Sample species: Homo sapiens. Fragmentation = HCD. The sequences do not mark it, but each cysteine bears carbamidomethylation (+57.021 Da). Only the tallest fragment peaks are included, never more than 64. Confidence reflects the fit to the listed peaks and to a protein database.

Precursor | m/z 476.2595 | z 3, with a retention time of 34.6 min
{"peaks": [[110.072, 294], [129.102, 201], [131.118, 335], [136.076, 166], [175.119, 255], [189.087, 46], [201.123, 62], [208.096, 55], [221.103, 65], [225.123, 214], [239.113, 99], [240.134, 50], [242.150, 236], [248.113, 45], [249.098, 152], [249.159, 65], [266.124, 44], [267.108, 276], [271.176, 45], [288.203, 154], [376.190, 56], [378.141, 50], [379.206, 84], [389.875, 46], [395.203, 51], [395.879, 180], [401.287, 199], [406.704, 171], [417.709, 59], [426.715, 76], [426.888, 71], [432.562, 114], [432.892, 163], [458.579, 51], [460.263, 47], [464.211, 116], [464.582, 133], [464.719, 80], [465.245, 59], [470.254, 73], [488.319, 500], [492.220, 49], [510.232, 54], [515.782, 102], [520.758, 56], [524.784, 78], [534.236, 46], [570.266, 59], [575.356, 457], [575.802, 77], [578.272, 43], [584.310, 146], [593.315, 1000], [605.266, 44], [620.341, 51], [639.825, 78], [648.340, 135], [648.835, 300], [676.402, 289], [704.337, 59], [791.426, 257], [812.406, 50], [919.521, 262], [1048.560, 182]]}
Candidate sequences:
1. LQHEKDTSSLLR (99%)
Modifications: none | Calculated mass: 1425.7576 Da | Mass error: -0.6 ppm | Protein match: RUN and FYVE domain-containing protein 1 (RUFY1, Q96T51) | Taxon: Homo sapiens | Measured neutral mass: 1425.757 Da | Order taken from the database: L1-Q2
Explained peaks: [(593.32, "y10^2+"), (488.32, "y4"), (575.36, "y5"), (648.84, "y11-NH3^2+"), (110.07, "immonium H"), (676.40, "y6"), (267.11, "int HE"), (919.52, "y8"), (791.43, "y7"), (175.12, "y1"), (242.15, "b2"), (225.12, "b2-NH3"), (401.29, "y3"), (1048.56, "y9"), (395.88, "y10^3+"), (288.20, "y2"), (249.10, "int HE-H2O"), (584.31, "y10-H2O^2+"), (648.34, "y11-H2O^2+"), (515.78, "y9-H2O^2+"), (239.11, "int HE-CO"), (379.21, "b3"), (524.78, "y9^2+"), (426.72, "b7^2+"), (470.25, "p-H2O^3+"), (201.12, "int SL"), (417.71, "b7-H2O^2+"), (376.19, "b6^2+"), (510.23, "int HEKD"), (395.20, "int HEK"), (460.26, "y8^2+"), (189.09, "int TS"), (271.18, "y2-NH3"), (266.12, "int QH")]